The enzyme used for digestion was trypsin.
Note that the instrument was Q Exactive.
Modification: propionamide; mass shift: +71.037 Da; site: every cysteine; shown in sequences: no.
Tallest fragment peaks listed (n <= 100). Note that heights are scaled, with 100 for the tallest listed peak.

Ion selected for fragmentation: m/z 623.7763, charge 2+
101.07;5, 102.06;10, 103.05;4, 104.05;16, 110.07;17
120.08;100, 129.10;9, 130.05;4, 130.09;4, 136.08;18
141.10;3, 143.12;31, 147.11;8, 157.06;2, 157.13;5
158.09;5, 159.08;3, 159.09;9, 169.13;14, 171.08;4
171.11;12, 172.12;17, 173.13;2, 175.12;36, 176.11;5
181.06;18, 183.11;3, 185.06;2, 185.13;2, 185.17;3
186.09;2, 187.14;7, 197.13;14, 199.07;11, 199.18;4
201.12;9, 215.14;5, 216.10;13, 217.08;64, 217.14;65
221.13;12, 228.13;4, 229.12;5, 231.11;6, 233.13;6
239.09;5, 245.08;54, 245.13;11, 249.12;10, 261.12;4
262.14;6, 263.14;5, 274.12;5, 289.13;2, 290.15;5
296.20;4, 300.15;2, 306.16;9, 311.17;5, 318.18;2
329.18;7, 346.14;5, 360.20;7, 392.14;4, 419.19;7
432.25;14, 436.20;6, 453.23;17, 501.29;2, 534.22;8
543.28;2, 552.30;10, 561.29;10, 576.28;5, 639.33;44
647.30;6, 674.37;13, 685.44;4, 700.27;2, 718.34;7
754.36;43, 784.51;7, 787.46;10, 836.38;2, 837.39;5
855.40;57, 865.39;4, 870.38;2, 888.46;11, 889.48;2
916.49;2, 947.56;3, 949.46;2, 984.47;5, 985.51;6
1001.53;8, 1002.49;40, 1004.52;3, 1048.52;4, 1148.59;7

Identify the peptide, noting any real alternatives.
DEFTDSVFMR (prob. 99%)

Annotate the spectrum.
m/z 102.06: E immonium
m/z 104.05: M immonium
m/z 120.08: F immonium
m/z 158.09: y1-NH3
m/z 175.12: y1
m/z 217.08: a2
m/z 221.13: internal-FT-CO
m/z 231.11: internal-FT-H2O
m/z 245.08: b2
m/z 249.12: internal-FT
m/z 289.13: y2-NH3
m/z 306.16: y2
m/z 392.14: b3
m/z 436.20: y3-NH3
m/z 453.23: y3
m/z 552.30: y4
m/z 639.33: y5
m/z 754.36: y6
m/z 837.39: y7-H2O
m/z 855.40: y7
m/z 984.47: y8-H2O

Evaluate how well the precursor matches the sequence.
Since the calculated m/z is 623.7741, the error works out to +3.6 ppm.

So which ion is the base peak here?
For m/z 120.08, the assignment is F immonium: the immonium ion of phenylalanine.